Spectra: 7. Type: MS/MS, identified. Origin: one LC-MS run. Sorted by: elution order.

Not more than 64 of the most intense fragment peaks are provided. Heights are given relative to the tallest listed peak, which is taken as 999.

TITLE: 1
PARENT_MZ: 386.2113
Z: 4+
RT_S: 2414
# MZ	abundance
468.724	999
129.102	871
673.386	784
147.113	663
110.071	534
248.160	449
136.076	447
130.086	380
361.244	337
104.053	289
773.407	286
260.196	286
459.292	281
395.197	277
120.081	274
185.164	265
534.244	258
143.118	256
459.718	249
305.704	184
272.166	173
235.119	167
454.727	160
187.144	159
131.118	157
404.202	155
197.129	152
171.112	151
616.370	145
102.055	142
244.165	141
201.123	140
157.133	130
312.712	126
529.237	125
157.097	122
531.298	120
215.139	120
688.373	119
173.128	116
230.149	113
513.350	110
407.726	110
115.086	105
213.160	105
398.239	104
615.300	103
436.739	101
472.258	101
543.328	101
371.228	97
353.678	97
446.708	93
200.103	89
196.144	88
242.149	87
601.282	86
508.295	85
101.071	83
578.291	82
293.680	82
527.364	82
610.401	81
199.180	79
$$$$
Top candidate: FHRHQTEMIITK via the M+1 peak
Reliability: 90%
Mods: none
Share of listed intensity explained: 46%
Residues whose order the peaks leave open: F1-H4
Ions assigned: {"468.724": "b7^2+", "129.102": "y1-18", "147.113": "y1", "110.071": "imm(H)", "248.160": "y2", "130.086": "y1-17", "361.244": "y3", "104.053": "imm(M)", "395.197": "b6-18^2+", "120.081": "imm(F)", "534.244": "b8^2+", "459.718": "b7-18^2+", "404.202": "b6^2+", "102.055": "imm(E)", "230.149": "y2-18", "353.678": "b5^2+", "101.071": "imm(Q)", "578.291": "b4"}

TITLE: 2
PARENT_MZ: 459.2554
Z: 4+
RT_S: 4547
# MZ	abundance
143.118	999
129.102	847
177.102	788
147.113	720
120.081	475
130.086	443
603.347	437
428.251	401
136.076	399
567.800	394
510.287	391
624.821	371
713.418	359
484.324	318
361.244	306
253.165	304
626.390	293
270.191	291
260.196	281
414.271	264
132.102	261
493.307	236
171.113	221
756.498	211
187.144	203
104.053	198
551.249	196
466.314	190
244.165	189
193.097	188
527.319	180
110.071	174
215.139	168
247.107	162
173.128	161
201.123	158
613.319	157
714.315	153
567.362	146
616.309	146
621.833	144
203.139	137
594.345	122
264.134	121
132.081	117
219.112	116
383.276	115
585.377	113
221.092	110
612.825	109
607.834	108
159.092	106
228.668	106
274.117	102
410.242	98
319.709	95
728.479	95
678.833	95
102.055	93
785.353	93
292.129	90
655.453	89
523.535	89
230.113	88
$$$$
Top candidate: IRITTNDGRQSMVTLK via the M+1 peak
Reliability: 99%
Mods: none
Share of listed intensity explained: 40%
Taxon: Homo sapiens
Residues whose order the peaks leave open: I1-R2, G8-S11, M12-V13
Ions assigned: {"129.102": "y1-18", "147.113": "y1", "130.086": "y1-17", "567.800": "y10^2+", "510.287": "y9^2+", "624.821": "y11^2+", "484.324": "b4", "361.244": "y3", "253.165": "b2-17", "270.191": "b2", "260.196": "y2", "104.053": "imm(M)", "466.314": "b4-18", "613.319": "b11-17^2+", "567.362": "b5-18", "616.309": "y11-17^2+", "621.833": "b11^2+", "383.276": "b3", "585.377": "b5", "612.825": "b11-18^2+", "678.833": "b12-17^2+"}

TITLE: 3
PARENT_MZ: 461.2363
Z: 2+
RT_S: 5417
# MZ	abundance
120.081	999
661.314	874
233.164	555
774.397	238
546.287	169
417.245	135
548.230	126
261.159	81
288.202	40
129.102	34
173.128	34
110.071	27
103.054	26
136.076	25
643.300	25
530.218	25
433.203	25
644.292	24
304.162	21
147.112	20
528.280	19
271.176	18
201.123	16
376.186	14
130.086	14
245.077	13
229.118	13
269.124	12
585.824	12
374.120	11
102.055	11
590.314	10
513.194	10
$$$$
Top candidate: FLDEERL
Reliability: 99%
Mods: none
Share of listed intensity explained: 89%
Residues whose order the peaks leave open: R6-L7
Ions assigned: {"120.081": "imm(F)", "661.314": "y5", "233.164": "a2", "774.397": "y6", "546.287": "y4", "417.245": "y3", "261.159": "b2", "288.202": "y2", "643.300": "y5-18", "530.218": "DEER internal", "644.292": "y5-17", "528.280": "y4-18", "271.176": "y2-17", "201.123": "LD-28 internal", "376.186": "b3", "245.077": "DE internal", "229.118": "LD internal", "374.120": "DEE internal", "102.055": "imm(E)"}

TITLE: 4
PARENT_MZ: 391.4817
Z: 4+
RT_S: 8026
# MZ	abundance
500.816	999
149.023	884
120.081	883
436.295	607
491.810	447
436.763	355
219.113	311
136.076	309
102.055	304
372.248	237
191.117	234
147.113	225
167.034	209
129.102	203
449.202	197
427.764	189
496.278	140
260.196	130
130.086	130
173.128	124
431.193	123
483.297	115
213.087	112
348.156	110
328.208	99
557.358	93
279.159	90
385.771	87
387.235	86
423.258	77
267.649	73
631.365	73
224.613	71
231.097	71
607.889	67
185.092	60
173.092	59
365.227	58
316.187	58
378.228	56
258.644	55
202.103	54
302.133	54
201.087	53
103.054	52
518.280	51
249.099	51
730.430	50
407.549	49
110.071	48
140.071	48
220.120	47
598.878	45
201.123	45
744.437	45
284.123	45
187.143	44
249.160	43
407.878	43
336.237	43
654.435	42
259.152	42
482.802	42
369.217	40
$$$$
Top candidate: FAETIETVLRRVK via the M+1 peak
Reliability: 99%
Mods: none
Share of listed intensity explained: 57%
Taxon: Homo sapiens
Residues whose order the peaks leave open: F1-A2, L9-V12
Ions assigned: {"500.816": "y8^2+", "120.081": "imm(F)", "436.295": "y7^2+", "491.810": "y8-18^2+", "219.113": "b2", "102.055": "imm(E)", "191.117": "a2", "147.113": "y1", "129.102": "y1-18", "449.202": "b4", "130.086": "y1-17", "173.128": "TV-28 internal", "431.193": "b4-18", "213.087": "ET-18 internal", "348.156": "b3", "557.358": "y9^2+", "385.771": "y6^2+", "231.097": "ET internal", "173.092": "AE-28 internal", "302.133": "AET internal", "201.087": "AE internal", "598.878": "y10-18^2+", "201.123": "TV internal", "284.123": "AET-18 internal", "336.237": "y5^2+", "654.435": "y5-17"}

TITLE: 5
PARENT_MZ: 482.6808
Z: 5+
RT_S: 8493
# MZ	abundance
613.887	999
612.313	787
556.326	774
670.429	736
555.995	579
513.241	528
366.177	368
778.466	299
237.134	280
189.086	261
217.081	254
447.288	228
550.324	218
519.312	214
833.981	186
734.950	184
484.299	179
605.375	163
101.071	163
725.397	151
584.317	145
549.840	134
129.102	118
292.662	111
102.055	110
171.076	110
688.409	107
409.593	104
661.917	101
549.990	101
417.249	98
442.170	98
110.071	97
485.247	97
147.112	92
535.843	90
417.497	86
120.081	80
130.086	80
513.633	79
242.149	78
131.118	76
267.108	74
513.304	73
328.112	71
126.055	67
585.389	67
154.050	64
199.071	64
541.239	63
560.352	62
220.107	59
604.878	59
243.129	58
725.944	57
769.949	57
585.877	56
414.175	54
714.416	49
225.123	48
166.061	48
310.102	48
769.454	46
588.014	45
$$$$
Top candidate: VHEFVLQSELGVRLLQGRSIK via the M+1 peak
Reliability: 99%
Mods: none
Share of listed intensity explained: 69%
Taxon: Homo sapiens
Residues whose order the peaks leave open: V1-H2, G11-V12, R13-L15, G17-I20
Ions assigned: {"613.887": "y11^2+", "612.313": "b5", "670.429": "y12^2+", "513.241": "b4", "366.177": "b3", "778.466": "y14^2+", "237.134": "b2", "189.086": "SE-28 internal", "217.081": "SE internal", "447.288": "y12^3+", "519.312": "y14^3+", "833.981": "y15-17^2+", "734.950": "y13^2+", "605.375": "y11-17^2+", "101.071": "imm(Q)", "725.397": "b6", "584.317": "a5", "129.102": "y1-18", "102.055": "imm(E)", "688.409": "y6", "409.593": "y11^3+", "661.917": "y12-17^2+", "110.071": "imm(H)", "485.247": "a4", "147.112": "y1", "535.843": "y9^2+", "120.081": "imm(F)", "130.086": "y1-17", "242.149": "LQ internal", "267.108": "HE internal", "199.071": "SE-18 internal", "560.352": "y5", "604.878": "y11-18^2+", "725.944": "y13-18^2+", "769.949": "y14-17^2+", "414.175": "HEF internal", "769.454": "y14-18^2+"}

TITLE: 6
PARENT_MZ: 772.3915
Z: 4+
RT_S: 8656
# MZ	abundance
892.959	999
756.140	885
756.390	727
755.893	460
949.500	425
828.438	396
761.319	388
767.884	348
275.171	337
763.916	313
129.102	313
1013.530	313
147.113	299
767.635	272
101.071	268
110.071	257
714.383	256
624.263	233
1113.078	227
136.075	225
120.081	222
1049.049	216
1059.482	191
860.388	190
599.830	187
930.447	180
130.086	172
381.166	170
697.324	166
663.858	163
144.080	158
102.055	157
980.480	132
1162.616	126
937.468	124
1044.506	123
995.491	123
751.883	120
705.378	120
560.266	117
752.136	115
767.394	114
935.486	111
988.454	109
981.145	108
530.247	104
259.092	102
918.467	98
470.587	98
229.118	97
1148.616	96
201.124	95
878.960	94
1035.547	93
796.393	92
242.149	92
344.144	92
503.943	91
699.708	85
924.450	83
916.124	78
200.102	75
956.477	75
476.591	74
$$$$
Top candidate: ARTRELETLQQTVEELQAQVHSM(+15.99)DGAK via the M+2 peak
Reliability: 99%
Mods: oxidation on M23
Share of listed intensity explained: 82%
Taxon: Homo sapiens
Residues whose order the peaks leave open: A1-Q10, S22-D24
Ions assigned: {"892.959": "b15^2+", "756.140": "p-64^4+ M+1", "756.390": "p-64^4+ M+2", "755.893": "p-64^4+", "949.500": "b16^2+", "828.438": "b14^2+", "761.319": "y7", "767.884": "p-17^4+ M+1", "275.171": "y3", "763.916": "b13^2+", "129.102": "y1-18", "1013.530": "b17^2+", "147.113": "y1", "767.635": "p-17^4+", "101.071": "imm(Q)", "110.071": "imm(H)", "714.383": "b12^2+", "624.263": "y6", "1113.078": "b19^2+", "1049.049": "b18^2+", "1059.482": "y10", "860.388": "y8", "599.830": "b10^2+", "130.086": "y1-17", "381.166": "y7^2+", "697.324": "y7-64", "663.858": "b11^2+", "102.055": "imm(E)", "1162.616": "b20^2+", "937.468": "b24^3+", "995.491": "y10-64", "705.378": "b12-18^2+", "560.266": "y6-64", "988.454": "y9", "530.247": "y10^2+", "259.092": "EE internal", "229.118": "VE internal", "201.124": "y2-17", "796.393": "y8-64", "242.149": "LQ internal", "699.708": "b18^3+", "924.450": "y9-64", "200.102": "QA internal", "956.477": "b25^3+", "476.591": "b12^3+"}

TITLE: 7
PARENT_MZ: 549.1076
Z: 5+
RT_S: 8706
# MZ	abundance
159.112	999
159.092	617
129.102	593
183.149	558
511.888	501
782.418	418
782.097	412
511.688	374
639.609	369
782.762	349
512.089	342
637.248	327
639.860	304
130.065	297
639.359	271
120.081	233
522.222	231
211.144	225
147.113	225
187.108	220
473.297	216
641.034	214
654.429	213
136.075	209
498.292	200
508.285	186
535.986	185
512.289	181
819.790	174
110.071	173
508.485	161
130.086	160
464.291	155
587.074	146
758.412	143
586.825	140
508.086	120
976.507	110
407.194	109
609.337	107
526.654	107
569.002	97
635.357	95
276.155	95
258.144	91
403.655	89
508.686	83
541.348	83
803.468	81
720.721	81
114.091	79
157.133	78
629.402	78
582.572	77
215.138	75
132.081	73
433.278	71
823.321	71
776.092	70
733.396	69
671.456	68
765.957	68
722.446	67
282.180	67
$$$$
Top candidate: SVPLALQRVFYELQHSDKPVGTKK via the M+1 peak
Reliability: 85%
Alternatives: other, probability 15%
Mods: none
Share of listed intensity explained: 41%
Taxon: Homo sapiens
Residues whose order the peaks leave open: S1-V2, Q7-K18, P19-V20, G21-K23
Ions assigned: {"159.112": "a2", "129.102": "y1-18", "511.888": "y22^5+ M+1", "782.097": "y20^3+", "511.688": "y22^5+", "512.089": "y22^5+ M+2", "120.081": "imm(F)", "147.113": "y1", "187.108": "b2", "136.075": "imm(Y)", "512.289": "y22^5+ M+3", "819.790": "y21^3+", "110.071": "imm(H)", "130.086": "y1-17", "758.412": "y19^3+", "258.144": "VGT internal", "720.721": "y18^3+", "629.402": "y6", "433.278": "y4", "282.180": "PLA internal"}

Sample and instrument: This sample is of Homo sapiens origin. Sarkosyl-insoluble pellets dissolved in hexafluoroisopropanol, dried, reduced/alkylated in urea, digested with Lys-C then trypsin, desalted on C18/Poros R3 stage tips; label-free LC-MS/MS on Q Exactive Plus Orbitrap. Experimental condition: material: brain; extract: sarkosyl-insoluble fraction; method: label-free LC-MS/MS, Q Exactive Plus. Protein cleavage by trypsin. Spectra were acquired by HCD fragmentation.